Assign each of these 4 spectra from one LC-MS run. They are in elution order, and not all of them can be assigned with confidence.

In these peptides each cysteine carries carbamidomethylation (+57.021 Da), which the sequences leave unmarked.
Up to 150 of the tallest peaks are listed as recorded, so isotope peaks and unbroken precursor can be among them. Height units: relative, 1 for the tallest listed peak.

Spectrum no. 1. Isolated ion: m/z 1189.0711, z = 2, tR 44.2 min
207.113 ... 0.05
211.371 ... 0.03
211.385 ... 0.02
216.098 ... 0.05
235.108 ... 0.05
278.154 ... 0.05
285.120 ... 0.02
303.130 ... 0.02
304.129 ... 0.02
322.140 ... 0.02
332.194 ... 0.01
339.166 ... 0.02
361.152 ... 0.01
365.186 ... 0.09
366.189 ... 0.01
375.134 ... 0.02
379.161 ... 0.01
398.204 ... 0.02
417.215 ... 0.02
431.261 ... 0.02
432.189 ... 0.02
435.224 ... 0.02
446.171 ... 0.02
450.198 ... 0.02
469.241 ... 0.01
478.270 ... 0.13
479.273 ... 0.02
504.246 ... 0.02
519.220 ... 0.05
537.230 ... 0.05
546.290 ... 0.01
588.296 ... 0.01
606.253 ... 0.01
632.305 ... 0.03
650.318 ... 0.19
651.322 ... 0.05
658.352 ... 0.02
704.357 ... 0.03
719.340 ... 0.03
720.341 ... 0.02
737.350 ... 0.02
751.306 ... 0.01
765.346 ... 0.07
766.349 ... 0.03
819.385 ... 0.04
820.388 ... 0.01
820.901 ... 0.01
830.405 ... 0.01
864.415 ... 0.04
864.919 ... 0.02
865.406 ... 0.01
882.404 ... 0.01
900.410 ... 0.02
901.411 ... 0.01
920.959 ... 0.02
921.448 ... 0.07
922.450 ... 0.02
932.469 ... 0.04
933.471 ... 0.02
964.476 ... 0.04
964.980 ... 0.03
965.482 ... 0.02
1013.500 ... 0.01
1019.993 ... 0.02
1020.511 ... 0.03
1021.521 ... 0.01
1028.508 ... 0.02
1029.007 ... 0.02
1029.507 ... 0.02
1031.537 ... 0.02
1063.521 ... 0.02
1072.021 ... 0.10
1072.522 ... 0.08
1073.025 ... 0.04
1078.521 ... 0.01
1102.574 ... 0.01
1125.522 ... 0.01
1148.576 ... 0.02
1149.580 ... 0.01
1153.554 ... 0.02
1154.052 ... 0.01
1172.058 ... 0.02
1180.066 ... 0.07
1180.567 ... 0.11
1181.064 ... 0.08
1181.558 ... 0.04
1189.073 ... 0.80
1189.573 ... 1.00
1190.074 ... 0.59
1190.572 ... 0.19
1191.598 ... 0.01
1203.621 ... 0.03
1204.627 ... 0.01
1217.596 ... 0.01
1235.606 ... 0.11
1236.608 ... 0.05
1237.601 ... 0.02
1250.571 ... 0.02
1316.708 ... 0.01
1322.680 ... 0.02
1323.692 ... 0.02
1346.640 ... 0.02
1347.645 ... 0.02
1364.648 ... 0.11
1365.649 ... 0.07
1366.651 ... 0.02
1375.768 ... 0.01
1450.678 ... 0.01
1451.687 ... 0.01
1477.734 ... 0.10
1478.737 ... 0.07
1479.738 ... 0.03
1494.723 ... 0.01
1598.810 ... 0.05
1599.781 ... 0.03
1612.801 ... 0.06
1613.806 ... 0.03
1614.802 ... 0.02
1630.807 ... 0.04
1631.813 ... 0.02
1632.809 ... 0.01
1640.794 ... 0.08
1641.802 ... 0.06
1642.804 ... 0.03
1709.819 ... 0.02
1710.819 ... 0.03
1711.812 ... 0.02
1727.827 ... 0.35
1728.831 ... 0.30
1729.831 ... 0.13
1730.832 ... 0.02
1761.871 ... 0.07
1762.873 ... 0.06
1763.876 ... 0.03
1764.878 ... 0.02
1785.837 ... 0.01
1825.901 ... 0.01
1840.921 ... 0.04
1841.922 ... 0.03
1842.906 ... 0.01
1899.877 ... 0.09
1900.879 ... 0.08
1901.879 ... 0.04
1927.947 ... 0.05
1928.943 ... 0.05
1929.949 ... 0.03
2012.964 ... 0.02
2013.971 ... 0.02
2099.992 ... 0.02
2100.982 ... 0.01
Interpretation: AYSQSISYLESQVRN[Deamidated]GDISMK
Confidence: 0.80
Other possibilities: nothing close
What each peak is: 207.11 a2, 216.10 int(SQ), 235.11 b2, 278.15 y2, 285.12 int(SQS-H2O), 303.13 int(SQS), 304.13 b3-H2O, 322.14 b3, 361.15 int(YSQ-H2O), 365.19 y3, 366.19 y3 isotope, 379.16 int(YSQ), 432.19 b4-H2O, 450.20 b4, 478.27 y4, 479.27 y4 isotope, 519.22 b5-H2O, 537.23 b5, 632.31 b6-H2O, 650.32 b6, 651.32 b6 isotope, 719.34 b7-H2O, 720.34 b7-H2O isotope, 737.35 b7, 765.35 y7, 766.35 y7 isotope, 820.90 y14²⁺, 864.42 b15²⁺, 864.92 b15²⁺ isotope, 882.40 b8-H2O, 900.41 b8, 901.41 b8 isotope, 920.96 y16²⁺, 921.45 y8, 922.45 y8 isotope, 964.48 y17²⁺, 964.98 y17²⁺ isotope, 965.48 y17²⁺ 2nd isotope, 1013.50 b9, 1019.99 y18-NH3²⁺, 1020.51 y9, 1021.52 y9 isotope, 1028.51 y18²⁺, 1029.01 y18²⁺ isotope, 1029.51 y18²⁺ 2nd isotope, 1072.02 y19²⁺, 1072.52 y19²⁺ isotope, 1073.03 y19²⁺ 2nd isotope, 1148.58 y10, 1149.58 y10 isotope, 1153.55 y20²⁺, 1154.05 y20²⁺ isotope, 1180.07 precursor-H2O²⁺, 1180.57 precursor-NH3²⁺, 1181.06 precursor-NH3²⁺ isotope, 1181.56 precursor-NH3²⁺ 2nd isotope, 1189.07 precursor²⁺, 1189.57 precursor²⁺ isotope, 1190.07 precursor²⁺ 2nd isotope, 1190.57 precursor²⁺ 3rd isotope, 1217.60 y11-H2O, 1235.61 y11, 1236.61 y11 isotope, 1237.60 y11 2nd isotope, 1346.64 y12-H2O, 1347.65 y12-H2O isotope, 1364.65 y12, 1365.65 y12 isotope, 1366.65 y12 2nd isotope, 1477.73 y13, 1478.74 y13 isotope, 1479.74 y13 2nd isotope, 1612.80 b14, 1613.81 b14 isotope, 1614.80 b14 2nd isotope, 1640.79 y14, 1641.80 y14 isotope, 1642.80 y14 2nd isotope, 1709.82 b15-H2O, 1710.82 b15-H2O isotope, 1711.81 b15-H2O 2nd isotope, 1727.83 b15, 1728.83 b15 isotope, 1729.83 b15 2nd isotope, 1730.83 b15 3rd isotope, 1840.92 y16, 1841.92 y16 isotope, 1899.88 b17, 1900.88 b17 isotope, 1901.88 b17 2nd isotope, 1927.95 y17, 1928.94 y17 isotope, 1929.95 y17 2nd isotope, 2012.96 b18, 2013.97 b18 isotope, 2099.99 b19, 2100.98 b19 isotope

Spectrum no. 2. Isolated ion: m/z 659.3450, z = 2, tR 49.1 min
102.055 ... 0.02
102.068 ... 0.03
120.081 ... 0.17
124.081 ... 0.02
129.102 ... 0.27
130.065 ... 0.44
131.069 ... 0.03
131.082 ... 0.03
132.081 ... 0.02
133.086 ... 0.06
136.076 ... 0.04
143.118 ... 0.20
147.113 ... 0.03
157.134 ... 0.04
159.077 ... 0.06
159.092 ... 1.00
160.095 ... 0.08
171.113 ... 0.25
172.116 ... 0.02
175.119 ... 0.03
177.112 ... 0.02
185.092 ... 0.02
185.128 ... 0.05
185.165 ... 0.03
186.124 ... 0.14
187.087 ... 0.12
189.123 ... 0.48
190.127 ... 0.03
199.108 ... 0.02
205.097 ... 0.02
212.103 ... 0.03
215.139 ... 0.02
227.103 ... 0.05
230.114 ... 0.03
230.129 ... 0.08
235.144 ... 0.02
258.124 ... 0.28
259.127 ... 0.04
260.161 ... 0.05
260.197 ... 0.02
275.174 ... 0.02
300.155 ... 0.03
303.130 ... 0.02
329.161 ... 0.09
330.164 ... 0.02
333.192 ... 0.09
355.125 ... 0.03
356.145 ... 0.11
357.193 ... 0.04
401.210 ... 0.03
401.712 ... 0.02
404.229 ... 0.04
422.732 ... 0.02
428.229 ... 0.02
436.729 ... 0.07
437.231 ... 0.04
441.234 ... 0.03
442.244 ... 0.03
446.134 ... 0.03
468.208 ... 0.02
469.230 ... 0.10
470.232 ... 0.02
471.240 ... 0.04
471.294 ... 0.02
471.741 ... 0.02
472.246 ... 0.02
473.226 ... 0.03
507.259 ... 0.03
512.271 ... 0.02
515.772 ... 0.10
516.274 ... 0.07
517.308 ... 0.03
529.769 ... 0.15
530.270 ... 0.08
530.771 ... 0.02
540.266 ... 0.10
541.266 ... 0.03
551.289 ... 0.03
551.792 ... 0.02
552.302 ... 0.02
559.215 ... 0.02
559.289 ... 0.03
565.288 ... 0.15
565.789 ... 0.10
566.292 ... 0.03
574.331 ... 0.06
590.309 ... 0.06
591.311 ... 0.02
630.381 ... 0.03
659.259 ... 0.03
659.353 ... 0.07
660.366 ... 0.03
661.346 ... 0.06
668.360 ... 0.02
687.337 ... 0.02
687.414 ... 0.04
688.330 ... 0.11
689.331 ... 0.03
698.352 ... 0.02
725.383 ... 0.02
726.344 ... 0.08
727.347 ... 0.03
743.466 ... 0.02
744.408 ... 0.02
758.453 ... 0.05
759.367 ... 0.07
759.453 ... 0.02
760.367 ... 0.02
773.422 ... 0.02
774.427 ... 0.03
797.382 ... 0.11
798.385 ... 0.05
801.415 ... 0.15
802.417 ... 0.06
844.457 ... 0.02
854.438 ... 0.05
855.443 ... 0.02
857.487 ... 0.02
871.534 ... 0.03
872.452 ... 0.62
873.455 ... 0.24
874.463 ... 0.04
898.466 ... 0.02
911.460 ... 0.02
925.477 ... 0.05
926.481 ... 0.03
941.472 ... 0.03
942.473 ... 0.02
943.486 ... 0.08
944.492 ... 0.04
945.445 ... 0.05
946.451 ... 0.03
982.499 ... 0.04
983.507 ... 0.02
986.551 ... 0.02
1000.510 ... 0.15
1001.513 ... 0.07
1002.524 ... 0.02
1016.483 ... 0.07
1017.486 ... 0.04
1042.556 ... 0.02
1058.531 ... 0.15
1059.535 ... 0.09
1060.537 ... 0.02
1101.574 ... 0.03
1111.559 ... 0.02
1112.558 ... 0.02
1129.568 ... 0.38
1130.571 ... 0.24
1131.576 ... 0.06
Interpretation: FGKPEEIAWAVA
Confidence: 0.99
Other possibilities: nothing close
Modifications: none
Precursor error: -0.8 ppm
Backbone bonds with an ion: 8 of 11
Cleavage: one end was not made by the enzyme
What each peak is: 102.06 imm. E, 120.08 imm. F, 157.13 int(IA-CO), 159.09 imm. W, 160.10 imm. W isotope, 171.11 y2-H2O, 172.12 y2-H2O isotope, 185.13 int(IA), 186.12 int(GK), 187.09 b2-H2O, 189.12 y2, 190.13 y2 isotope, 199.11 int(PE-CO), 205.10 b2, 227.10 int(PE), 230.13 int(AW-CO), 258.12 int(AW), 259.13 int(AW) isotope, 260.16 y3, 329.16 int(AWA), 330.16 int(AWA) isotope, 333.19 b3, 356.15 int(PEE), 357.19 int(WAV), 401.21 b7²⁺, 401.71 b7²⁺ isotope, 428.23 y4-H2O, 436.73 b8²⁺, 437.23 b8²⁺ isotope, 442.24 int(IAWA), 469.23 int(PEEI), 470.23 int(PEEI) isotope, 529.77 b9²⁺, 530.27 b9²⁺ isotope, 530.77 b9²⁺ 2nd isotope, 540.27 int(PEEIA), 541.27 int(PEEIA) isotope, 559.29 b5, 565.29 b10²⁺, 565.79 b10²⁺ isotope, 566.29 b10²⁺ 2nd isotope, 688.33 b6, 689.33 b6 isotope, 726.34 int(PEEIAW), 727.35 int(PEEIAW) isotope, 773.42 a7, 801.42 b7, 802.42 b7 isotope, 844.46 a8, 854.44 b8-H2O, 855.44 b8-H2O isotope, 872.45 b8, 873.46 b8 isotope, 874.46 b8 2nd isotope, 1058.53 b9, 1059.54 b9 isotope, 1060.54 b9 2nd isotope, 1101.57 a10, 1111.56 b10-H2O, 1112.56 b10-H2O isotope, 1129.57 b10, 1130.57 b10 isotope, 1131.58 b10 2nd isotope

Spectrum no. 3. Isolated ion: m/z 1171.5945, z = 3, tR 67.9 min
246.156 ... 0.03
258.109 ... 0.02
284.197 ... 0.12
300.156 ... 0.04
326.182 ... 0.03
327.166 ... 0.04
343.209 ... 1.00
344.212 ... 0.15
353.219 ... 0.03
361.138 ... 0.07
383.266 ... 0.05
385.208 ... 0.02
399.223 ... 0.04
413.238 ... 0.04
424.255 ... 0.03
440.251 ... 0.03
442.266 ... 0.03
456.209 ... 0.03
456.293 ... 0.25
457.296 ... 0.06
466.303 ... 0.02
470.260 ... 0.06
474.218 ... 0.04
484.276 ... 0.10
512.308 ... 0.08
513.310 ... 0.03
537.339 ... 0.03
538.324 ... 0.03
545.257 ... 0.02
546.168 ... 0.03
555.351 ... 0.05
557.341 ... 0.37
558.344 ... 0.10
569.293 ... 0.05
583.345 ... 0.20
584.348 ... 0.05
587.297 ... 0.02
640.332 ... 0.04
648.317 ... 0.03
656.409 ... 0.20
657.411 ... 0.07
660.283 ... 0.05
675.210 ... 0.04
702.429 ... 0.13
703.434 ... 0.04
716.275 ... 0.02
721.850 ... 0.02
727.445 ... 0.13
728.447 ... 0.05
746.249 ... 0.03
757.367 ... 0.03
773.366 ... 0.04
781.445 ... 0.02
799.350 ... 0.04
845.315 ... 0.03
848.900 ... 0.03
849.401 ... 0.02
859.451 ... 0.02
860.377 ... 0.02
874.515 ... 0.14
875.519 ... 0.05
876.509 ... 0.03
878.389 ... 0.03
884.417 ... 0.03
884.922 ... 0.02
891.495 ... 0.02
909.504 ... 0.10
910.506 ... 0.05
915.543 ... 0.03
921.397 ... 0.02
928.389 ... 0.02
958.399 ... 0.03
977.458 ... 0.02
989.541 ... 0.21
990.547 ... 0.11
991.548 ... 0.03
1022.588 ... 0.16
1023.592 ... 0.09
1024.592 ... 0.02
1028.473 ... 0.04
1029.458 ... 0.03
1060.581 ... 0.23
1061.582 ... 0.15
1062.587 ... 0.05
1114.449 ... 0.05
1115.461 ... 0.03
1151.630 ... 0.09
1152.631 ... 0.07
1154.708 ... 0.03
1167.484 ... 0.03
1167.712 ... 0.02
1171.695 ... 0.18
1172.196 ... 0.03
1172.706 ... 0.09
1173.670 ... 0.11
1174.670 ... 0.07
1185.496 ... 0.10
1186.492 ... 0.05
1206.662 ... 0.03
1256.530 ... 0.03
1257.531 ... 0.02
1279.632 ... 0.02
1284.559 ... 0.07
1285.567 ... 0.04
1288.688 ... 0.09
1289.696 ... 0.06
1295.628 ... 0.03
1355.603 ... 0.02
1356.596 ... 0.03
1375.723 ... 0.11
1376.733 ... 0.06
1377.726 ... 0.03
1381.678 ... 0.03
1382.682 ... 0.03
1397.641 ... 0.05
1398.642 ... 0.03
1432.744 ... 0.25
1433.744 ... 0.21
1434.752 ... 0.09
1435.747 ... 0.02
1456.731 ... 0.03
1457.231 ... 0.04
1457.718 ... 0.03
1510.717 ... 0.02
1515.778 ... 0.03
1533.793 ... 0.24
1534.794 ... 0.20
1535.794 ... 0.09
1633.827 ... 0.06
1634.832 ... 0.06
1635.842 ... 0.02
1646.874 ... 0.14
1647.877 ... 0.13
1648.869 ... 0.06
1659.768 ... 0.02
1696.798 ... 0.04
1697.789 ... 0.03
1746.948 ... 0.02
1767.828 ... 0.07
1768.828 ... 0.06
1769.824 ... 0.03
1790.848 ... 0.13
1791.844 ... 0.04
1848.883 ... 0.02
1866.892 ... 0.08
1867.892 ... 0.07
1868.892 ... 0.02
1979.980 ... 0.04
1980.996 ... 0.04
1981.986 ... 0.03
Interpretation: LAVVEAPTQIEN[Deamidated]DEGEAVITGSDLADFAVTIPAR
Confidence: 0.95
Other possibilities: nothing close
Modifications: deamidation on N12
Precursor error: +1.3 ppm
Backbone bonds with an ion: 27 of 33
What each peak is: 246.16 y2, 258.11 int(GEA), 284.20 b3, 300.16 int(VEA), 326.18 y3-NH3, 327.17 int(PTQ), 343.21 y3, 344.21 y3 isotope, 361.14 int(TGSD), 383.27 b4, 399.22 int(AVVE), 413.24 int(EAVI), 440.25 int(PTQI), 456.29 y4, 457.30 y4 isotope, 512.31 b5, 513.31 b5 isotope, 555.35 a6, 557.34 y5, 558.34 y5 isotope, 569.29 int(PTQIE), 583.35 b6, 584.35 b6 isotope, 656.41 y6, 657.41 y6 isotope, 727.45 y7, 728.45 y7 isotope, 781.45 b8, 874.52 y8, 875.52 y8 isotope, 891.50 b9-H2O, 909.50 b9, 910.51 b9 isotope, 989.54 y9, 990.55 y9 isotope, 991.55 y9 2nd isotope, 1022.59 b10, 1023.59 b10 isotope, 1024.59 b10 2nd isotope, 1060.58 y10, 1061.58 y10 isotope, 1062.59 y10 2nd isotope, 1151.63 b11, 1152.63 b11 isotope, 1173.67 y11, 1174.67 y11 isotope, 1288.69 y12, 1289.70 y12 isotope, 1375.72 y13, 1376.73 y13 isotope, 1377.73 y13 2nd isotope, 1381.68 b13, 1382.68 b13 isotope, 1432.74 y14, 1433.74 y14 isotope, 1434.75 y14 2nd isotope, 1435.75 y14 3rd isotope, 1510.72 b14, 1515.78 y15-H2O, 1533.79 y15, 1534.79 y15 isotope, 1535.79 y15 2nd isotope, 1646.87 y16, 1647.88 y16 isotope, 1648.87 y16 2nd isotope, 1696.80 b16, 1697.79 b16 isotope, 1767.83 b17, 1768.83 b17 isotope, 1769.82 b17 2nd isotope, 1848.88 b18-H2O, 1866.89 b18, 1867.89 b18 isotope, 1868.89 b18 2nd isotope, 1979.98 b19, 1981.00 b19 isotope, 1981.99 b19 2nd isotope

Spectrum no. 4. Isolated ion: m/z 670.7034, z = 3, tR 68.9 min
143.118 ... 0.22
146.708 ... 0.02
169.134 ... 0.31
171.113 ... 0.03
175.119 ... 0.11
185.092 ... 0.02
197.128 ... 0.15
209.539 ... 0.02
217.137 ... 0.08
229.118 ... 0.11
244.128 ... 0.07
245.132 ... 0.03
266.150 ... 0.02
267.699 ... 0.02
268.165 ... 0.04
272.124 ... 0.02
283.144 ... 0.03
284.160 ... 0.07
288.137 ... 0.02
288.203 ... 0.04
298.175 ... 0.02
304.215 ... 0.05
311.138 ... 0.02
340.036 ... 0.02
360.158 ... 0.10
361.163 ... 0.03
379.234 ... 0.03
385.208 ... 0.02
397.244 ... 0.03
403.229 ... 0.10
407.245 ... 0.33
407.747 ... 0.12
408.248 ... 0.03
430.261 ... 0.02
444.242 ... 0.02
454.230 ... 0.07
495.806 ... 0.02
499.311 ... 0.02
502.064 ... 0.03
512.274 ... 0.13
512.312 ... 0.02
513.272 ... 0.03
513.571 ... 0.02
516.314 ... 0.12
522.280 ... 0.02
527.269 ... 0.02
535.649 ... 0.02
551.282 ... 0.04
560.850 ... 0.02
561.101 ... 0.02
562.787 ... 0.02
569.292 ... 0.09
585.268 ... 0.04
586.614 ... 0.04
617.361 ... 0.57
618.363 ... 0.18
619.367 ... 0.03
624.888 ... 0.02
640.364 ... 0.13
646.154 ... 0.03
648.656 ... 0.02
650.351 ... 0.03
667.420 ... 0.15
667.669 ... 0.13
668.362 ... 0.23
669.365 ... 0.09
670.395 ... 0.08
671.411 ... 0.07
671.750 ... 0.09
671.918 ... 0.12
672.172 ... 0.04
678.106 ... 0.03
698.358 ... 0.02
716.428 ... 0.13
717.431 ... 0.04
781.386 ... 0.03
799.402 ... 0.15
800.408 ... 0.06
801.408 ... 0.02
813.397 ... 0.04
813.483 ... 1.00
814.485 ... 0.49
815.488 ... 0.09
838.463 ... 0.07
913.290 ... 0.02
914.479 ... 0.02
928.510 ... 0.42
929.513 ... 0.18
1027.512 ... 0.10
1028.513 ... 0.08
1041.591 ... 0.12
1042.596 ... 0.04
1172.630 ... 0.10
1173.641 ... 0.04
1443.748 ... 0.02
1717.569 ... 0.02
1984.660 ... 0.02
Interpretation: GIPVSLN[Deamidated]GVMLDPVTLVER
Confidence: 0.90
Other possibilities: nothing close
Modifications: deamidation on N7
Precursor error: +0.8 ppm
Backbone bonds with an ion: 12 of 18
What each peak is: 143.12 a2, 169.13 int(PV-CO), 171.11 b2, 175.12 y1, 197.13 int(PV), 217.14 int(ML-CO), 229.12 int(LN[Deamidated]), 245.13 int(ML), 266.15 int(PVS-H2O), 268.17 b3, 272.12 int(N[Deamidated]GV), 284.16 int(PVS), 288.14 int(GVM), 298.18 int(PVT), 360.16 int(MLD), 361.16 int(MLD) isotope, 385.21 int(LN[Deamidated]GV), 397.24 int(IPVS), 403.23 y3, 407.25 y7²⁺, 407.75 y7²⁺ isotope, 408.25 y7²⁺ 2nd isotope, 512.27 int(PVSLN[Deamidated]), 516.31 y4, 569.29 int(PVSLN[Deamidated]G), 617.36 y5, 618.36 y5 isotope, 619.37 y5 2nd isotope, 716.43 y6, 717.43 y6 isotope, 813.48 y7, 814.49 y7 isotope, 815.49 y7 2nd isotope, 838.46 b9, 928.51 y8, 929.51 y8 isotope, 1041.59 y9, 1042.60 y9 isotope, 1172.63 y10, 1173.64 y10 isotope, 1443.75 y13

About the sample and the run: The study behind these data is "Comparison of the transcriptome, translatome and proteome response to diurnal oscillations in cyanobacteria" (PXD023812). Biological source: Synechocystis sp. PCC 6803 substr. GT-I. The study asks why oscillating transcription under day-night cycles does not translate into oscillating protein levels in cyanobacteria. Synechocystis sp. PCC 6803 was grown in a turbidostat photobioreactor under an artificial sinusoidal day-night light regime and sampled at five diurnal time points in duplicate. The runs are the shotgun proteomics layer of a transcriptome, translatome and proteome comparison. Recorded for this sample: strain: PCC 6803 substrain GT-I; material: cells; medium: BG-11; setting: turbidostat photobioreactor, artificial day-night light regime, 7% CO2. Peptides were produced with trypsin as the protease. Recorded with HCD fragmentation (instrument: Q Exactive HF).